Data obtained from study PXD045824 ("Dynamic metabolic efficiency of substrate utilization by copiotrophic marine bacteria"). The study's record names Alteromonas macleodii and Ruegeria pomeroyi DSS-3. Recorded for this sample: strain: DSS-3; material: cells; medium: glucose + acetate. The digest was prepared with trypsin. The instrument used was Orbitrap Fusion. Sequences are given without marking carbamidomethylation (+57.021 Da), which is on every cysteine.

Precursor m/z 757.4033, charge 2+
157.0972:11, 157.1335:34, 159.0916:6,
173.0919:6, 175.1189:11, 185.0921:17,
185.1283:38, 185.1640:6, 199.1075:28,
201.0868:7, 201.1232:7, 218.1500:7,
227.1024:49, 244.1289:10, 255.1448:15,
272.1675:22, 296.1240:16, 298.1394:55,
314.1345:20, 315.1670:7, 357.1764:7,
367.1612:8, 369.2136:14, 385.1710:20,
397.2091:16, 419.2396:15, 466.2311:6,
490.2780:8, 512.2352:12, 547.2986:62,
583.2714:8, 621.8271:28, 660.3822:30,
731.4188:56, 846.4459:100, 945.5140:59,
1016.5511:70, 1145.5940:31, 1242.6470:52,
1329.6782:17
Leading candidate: ALSPEAVDAIGAFPR
P(correct): 99%
Formula: C68H108N18O21 | Bonds covered: 12 of 14 | From protein: Pseudouridine synthase (rluD, Q5LTK6) | Protein positions: 289-303 | Order taken from the database: A1-L2, F13-P14
Peak assignments: y8 = 846.45 | y10 = 1016.55 | y5 = 547.30 | y9 = 945.51 | y7 = 731.42 | PEA internal = 298.14 | PE internal = 227.10 | b2 = 185.13 | a2 = 157.13 | y11 = 1145.59 | y6 = 660.38 | y12++ = 621.83 | PE-CO internal = 199.11 | SPE internal = 314.13 | SPEA internal = 385.17 | SP internal = 185.09 | y13 = 1329.68 | SPE-H2O internal = 296.12 | PEAV internal = 397.21 | y2-NH3 = 255.14 | y3 = 419.24 | b4 = 369.21 | PEAVD internal = 512.24 | SP-CO internal = 157.10 | y1 = 175.12 | y4 = 490.28 | PEAVDA internal = 583.27 | AVDA internal = 357.18 | EA internal = 201.09 | LS internal = 201.12 | EA-CO internal = 173.09